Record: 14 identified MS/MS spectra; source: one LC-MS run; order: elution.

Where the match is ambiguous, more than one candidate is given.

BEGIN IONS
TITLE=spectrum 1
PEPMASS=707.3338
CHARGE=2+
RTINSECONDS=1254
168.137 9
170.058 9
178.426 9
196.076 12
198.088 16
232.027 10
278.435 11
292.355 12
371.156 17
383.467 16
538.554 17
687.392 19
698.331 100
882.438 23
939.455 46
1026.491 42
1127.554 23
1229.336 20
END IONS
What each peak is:
882.438  y8
939.455  y9
1026.491  y10
1127.554  y11
198.088  b2-H2O
371.156  b4-NH3
698.331  p-H2O 2+
Sequence: QSATSGGTVTYEGR - 90%
Residues the ladder does not order: Q1-A3, G7-R14

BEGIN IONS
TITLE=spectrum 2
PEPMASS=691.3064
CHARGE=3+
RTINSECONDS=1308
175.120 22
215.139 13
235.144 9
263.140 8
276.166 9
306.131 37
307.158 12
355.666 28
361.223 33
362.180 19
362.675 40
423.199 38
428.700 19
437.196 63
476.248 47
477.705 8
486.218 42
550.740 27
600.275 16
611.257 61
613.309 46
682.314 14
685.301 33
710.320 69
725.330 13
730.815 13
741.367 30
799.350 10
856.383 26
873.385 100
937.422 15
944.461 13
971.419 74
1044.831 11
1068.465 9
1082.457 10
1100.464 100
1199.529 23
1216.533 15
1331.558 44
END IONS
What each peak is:
175.120  y1
361.223  y3
476.248  y4
613.309  y5
307.158  y5 2+
741.367  y6
856.383  y7
428.700  y7 2+
971.419  y8
486.218  y8 2+
1100.464  y9
550.740  y9 2+
1199.529  y10
600.275  y10 2+
611.257  b5
306.131  b5 2+
710.320  b6
355.666  b6 2+
873.385  b7
437.196  b7 2+
1216.533  b10
1331.558  b11
362.180  y6-H2O 2+
362.675  y6-NH3 2+
477.705  y8-NH3 2+
1082.457  y9-H2O
685.301  p-H2O 3+
235.144  internal VY-CO
263.140  internal VY
Sequence: SHRDDVYVEDDQHDSVR - 99%
Residues the ladder does not order: S1-D5, S15-V16

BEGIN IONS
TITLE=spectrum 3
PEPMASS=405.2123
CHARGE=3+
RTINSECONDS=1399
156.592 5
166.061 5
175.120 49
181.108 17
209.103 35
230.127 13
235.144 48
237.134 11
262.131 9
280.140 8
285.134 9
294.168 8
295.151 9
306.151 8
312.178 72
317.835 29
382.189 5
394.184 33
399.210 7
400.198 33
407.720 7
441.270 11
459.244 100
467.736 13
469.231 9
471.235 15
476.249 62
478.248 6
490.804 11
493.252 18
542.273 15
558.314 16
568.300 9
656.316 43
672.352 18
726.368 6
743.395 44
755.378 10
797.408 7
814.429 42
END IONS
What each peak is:
175.120  y1
312.178  y2
156.592  y2 2+
459.244  y3
230.127  y3 2+
558.314  y4
672.352  y5
743.395  y6
814.429  y7
407.720  y7 2+
476.249  y8 2+
317.835  y8 3+
400.198  b3
471.235  b4
542.273  b5
656.316  b6
755.378  b7
294.168  y2-H2O
295.151  y2-NH3
726.368  y6-NH3
797.408  y7-NH3
467.736  y8-NH3 2+
382.189  b3-H2O
235.144  a2
399.210  p-H2O 3+
181.108  internal HA-CO
209.103  internal HA
237.134  internal VH
280.140  internal HAA
285.134  internal FH
394.184  internal HAAN
Sequence: YVHAANVFHR - 99%
Residues the ladder does not order: Y1-V2

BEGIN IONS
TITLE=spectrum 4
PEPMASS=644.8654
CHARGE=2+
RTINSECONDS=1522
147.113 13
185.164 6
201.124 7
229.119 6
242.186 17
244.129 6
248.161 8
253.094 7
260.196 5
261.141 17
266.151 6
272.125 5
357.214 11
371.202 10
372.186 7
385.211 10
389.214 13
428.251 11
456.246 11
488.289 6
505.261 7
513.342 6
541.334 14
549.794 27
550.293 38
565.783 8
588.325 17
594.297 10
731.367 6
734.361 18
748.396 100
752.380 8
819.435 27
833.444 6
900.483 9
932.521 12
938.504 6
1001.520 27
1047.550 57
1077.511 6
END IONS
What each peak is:
147.113  y1
389.214  y3
748.396  y6
819.435  y7
932.521  y8
1047.550  y9
588.325  y10 2+
242.186  b2
357.214  b3
541.334  b5
244.129  y2-NH3
371.202  y3-H2O
372.186  y3-NH3
731.367  y6-NH3
513.342  a5
201.124  internal DL-CO
229.119  internal DL
428.251  internal KDLA
Sequence: LKDLAPYVQNK - 99%
Residues the ladder does not order: P6-V8, Q9-N10

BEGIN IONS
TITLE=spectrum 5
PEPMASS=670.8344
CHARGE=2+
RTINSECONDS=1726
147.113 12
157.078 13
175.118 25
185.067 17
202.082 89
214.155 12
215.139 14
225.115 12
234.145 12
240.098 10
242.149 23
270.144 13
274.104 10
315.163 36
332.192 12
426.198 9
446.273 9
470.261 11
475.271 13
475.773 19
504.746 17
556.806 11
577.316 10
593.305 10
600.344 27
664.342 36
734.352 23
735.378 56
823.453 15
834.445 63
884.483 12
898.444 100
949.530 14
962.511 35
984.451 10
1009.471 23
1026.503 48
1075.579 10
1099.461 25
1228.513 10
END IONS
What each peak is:
175.118  y1
446.273  y4
593.305  y5
664.342  y6
735.378  y7
898.444  y8
1026.503  y9
202.082  b2
315.163  b3
600.344  y6-CH4SO
834.445  y8-CH4SO
1009.471  y9-NH3
504.746  y9-H2O 2+
1075.579  y10-CH4SO
426.198  b4-NH3
214.155  internal LQ-CO
242.149  internal LQ
Sequence: SNLQYAAM[+15.9949]SALR - 99%
Residues the ladder does not order: S1-N2, S9-L11

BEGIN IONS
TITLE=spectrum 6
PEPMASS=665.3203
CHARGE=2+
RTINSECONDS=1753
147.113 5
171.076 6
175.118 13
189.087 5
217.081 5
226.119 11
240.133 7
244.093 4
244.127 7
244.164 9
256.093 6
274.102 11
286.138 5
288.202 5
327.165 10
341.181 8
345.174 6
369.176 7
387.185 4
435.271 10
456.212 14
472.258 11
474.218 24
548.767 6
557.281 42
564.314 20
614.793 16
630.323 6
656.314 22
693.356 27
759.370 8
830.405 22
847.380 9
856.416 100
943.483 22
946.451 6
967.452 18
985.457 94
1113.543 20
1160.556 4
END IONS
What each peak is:
175.118  y1
288.202  y2
435.271  y3
564.314  y4
693.356  y5
856.416  y6
985.457  y7
557.281  y8 2+
614.793  y9 2+
217.081  b2
345.174  b3
474.218  b4
967.452  y7-H2O
548.767  y8-NH3 2+
327.165  b3-H2O
456.212  b4-H2O
189.087  a2
656.314  p-H2O 2+
244.127  internal DK
Sequence: TDKEYEEFLR - 99%
Residues the ladder does not order: none

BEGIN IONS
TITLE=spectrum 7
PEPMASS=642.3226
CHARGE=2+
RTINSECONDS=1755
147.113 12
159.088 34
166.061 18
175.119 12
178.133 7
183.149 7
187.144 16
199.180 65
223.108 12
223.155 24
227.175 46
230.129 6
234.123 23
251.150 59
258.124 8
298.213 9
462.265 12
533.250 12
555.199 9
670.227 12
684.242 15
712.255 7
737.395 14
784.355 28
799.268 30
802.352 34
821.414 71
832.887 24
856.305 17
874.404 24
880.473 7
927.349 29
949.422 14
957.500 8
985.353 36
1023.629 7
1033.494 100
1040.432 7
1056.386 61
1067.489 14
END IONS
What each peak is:
175.119  y1
462.265  y4
821.414  y7
1033.494  y9
251.150  b2
223.155  a2
Sequence: LHPDPFDSISR - 90%
Residues the ladder does not order: L1-H2, P3-D4, P5-D7, S8-S10

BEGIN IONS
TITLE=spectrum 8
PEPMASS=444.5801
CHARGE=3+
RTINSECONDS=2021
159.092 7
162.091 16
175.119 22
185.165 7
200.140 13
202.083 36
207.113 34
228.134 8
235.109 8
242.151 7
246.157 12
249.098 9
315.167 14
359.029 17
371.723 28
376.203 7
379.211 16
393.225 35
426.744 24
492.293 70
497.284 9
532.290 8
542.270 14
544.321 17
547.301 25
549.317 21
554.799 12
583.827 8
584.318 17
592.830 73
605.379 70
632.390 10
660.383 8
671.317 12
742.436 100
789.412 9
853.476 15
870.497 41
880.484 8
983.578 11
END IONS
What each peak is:
175.119  y1
246.157  y2
393.225  y3
492.293  y4
605.379  y5
742.436  y6
371.723  y6 2+
870.497  y7
983.578  y8
549.317  y9 2+
592.830  y10 2+
235.109  b2
376.203  y3-NH3
853.476  y7-NH3
583.827  y10-H2O 2+
584.318  y10-NH3 2+
207.113  a2
200.140  internal NL-CO
202.083  internal SN
228.134  internal NL
242.151  internal LQ
315.167  internal SNL
379.211  internal LQH
497.284  internal HLVF
Sequence: FSNLQHLVFAR - 99%
Residues the ladder does not order: none

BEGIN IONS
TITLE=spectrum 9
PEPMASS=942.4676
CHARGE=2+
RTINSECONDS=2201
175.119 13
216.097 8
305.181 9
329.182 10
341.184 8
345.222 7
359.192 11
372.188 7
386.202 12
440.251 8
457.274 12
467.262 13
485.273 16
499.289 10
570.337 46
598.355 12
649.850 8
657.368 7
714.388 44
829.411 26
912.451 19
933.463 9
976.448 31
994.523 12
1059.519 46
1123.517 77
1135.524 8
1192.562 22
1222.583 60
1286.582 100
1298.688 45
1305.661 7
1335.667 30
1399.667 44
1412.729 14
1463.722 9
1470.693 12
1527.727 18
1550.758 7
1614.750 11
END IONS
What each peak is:
175.119  y1
345.222  y3
570.337  y5
657.368  y6
714.388  y7
829.411  y8
976.448  y9
1123.517  y10
1286.582  y11
1399.667  y12
1470.693  y13
1527.727  y14
1614.750  y15
485.273  b6
598.355  b7
912.451  y9-CH4SO
1059.519  y10-CH4SO
1222.583  y11-CH4SO
1335.667  y12-CH4SO
1463.722  y14-CH4SO
1550.758  y15-CH4SO
467.262  b6-H2O
457.274  a6
933.463  p-H2O 2+
216.097  internal SGA
329.182  internal LSGA
Sequence: VGLSGALYFM[+15.9949]DGSPQAVR - 99%
Residues the ladder does not order: V1-L3, P14-Q15, A16-V17

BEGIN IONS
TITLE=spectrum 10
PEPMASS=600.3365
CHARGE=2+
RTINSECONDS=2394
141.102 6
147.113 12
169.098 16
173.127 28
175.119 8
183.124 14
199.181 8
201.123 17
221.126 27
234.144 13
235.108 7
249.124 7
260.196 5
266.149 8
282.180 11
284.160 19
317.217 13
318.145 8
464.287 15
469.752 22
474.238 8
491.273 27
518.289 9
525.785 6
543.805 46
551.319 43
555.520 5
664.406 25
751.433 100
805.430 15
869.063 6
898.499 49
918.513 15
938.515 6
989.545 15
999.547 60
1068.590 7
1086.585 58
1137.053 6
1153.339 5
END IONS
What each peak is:
147.113  y1
260.196  y2
317.217  y3
464.287  y4
551.319  y5
664.406  y6
751.433  y7
898.499  y8
999.547  y9
1086.585  y10
201.123  b2
491.273  y9-H2O 2+
284.160  b3-H2O
173.127  a2
221.126  internal TF-CO
235.108  internal FS
249.124  internal TF
Sequence: LSTFSLSFGIK - 99%
Residues the ladder does not order: none
Likely also present: IPAITEILDSK/2 at m/z 600.35, with y2 234.144, b3 282.180, y7 805.430, y8 918.513, y9 989.545

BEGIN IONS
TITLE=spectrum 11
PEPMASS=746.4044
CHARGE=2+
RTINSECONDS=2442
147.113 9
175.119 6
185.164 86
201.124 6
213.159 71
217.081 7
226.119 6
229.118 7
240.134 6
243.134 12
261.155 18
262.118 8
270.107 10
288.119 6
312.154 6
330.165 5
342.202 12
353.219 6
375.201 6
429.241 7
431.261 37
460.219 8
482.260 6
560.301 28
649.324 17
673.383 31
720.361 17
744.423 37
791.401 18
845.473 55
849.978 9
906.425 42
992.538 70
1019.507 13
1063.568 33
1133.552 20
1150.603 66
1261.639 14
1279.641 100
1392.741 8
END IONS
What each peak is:
147.113  y1
261.155  y2
431.261  y4
560.301  y5
673.383  y6
744.423  y7
845.473  y8
992.538  y9
1063.568  y10
1150.603  y11
1279.641  y12
1392.741  y13
213.159  b2
342.202  b3
1261.639  y12-H2O
482.260  b5-H2O
185.164  a2
217.081  internal ES
243.134  internal LE
270.107  internal ESA-H2O
288.119  internal ESA
312.154  internal LES-H2O
330.165  internal LES
Sequence: VLESAFTALEGLNK - 99%
Residues the ladder does not order: G11-L12

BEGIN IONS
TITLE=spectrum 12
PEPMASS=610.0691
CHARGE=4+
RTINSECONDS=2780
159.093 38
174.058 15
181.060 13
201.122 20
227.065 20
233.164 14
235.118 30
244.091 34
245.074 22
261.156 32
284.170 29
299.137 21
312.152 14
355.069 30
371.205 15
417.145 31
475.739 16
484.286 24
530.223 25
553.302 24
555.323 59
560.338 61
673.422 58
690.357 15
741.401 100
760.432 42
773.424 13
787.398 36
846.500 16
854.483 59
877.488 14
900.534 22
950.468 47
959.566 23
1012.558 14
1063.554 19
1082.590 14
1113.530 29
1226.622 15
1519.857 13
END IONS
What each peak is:
284.170  y2
484.286  y4
555.323  y5
741.401  y6
371.205  y6 2+
854.483  y7
1082.590  y9
1519.857  y13
760.432  y13 2+
877.488  y15 2+
245.074  b2
227.065  b2-H2O
159.093  immonium W
Sequence: EDLYYPHPLVQDILWASLHK - 90%
Residues the ladder does not order: E1-D2, L3-Y5, P6-H7, P8-Q11, D12-I13, S17-L18, H19-K20

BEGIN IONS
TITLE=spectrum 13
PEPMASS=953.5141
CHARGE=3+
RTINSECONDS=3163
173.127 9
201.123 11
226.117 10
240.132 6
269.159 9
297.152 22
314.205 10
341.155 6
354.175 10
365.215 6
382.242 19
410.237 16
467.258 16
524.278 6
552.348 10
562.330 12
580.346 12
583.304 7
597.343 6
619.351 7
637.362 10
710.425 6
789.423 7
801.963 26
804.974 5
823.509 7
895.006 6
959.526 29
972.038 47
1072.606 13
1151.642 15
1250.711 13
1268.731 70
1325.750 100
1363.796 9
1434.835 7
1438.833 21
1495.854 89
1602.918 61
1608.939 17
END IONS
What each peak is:
597.343  y5
710.425  y6
823.509  y7
1151.642  y10
1250.711  y11
1363.796  y12
1434.835  y13
1602.918  y15
801.963  y15 2+
895.006  y16 2+
972.038  y18 2+
201.123  b2
314.205  b3
583.304  b6-H2O
173.127  a2
240.132  internal PAA
341.155  internal PGW
Sequence: SIIASELSDPGWPAALVNDVLLTLHAR - 90%
Residues the ladder does not order: S1-I2, A4-D9, P10-G11, P13-A14, N18-V20, T23-R27

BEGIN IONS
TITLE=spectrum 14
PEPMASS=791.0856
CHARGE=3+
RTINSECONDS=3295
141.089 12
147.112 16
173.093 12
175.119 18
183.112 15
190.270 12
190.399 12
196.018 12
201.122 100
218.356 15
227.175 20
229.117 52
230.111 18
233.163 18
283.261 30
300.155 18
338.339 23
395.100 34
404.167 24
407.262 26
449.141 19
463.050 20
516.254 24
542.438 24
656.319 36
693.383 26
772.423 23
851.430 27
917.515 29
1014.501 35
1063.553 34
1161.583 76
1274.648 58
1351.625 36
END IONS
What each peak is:
147.112  y1
407.262  y3
851.430  y7
1014.501  y8
1161.583  y9
1274.648  y10
229.117  b2
300.155  b3
656.319  b7
1063.553  y19-NH3 2+
201.122  a2
227.175  internal LI
230.111  internal TQ
Sequence: IDAGADLIVTQLFYDTDIFLK - 90%
Residues the ladder does not order: I1-D2, G4-L7, I8-Q11, D15-I18, F19-L20

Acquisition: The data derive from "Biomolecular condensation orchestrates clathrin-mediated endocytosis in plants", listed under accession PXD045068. Sample origin: Arabidopsis thaliana. The study asks how the disordered TPLATE complex subunits AtEH1 and AtEH2 drive biomolecular condensation during clathrin-mediated endocytosis in plants. Proximity labelling with AtEH1 fused to TurboID in Arabidopsis cell suspension cultures identified proximal proteins, compared against a large set of TurboID experiments with unrelated baits. Sample conditions: strain: PSB-D; material: cell suspension culture. The protein sample was treated with trypsin for digestion. For these measurements the instrument was Q Exactive.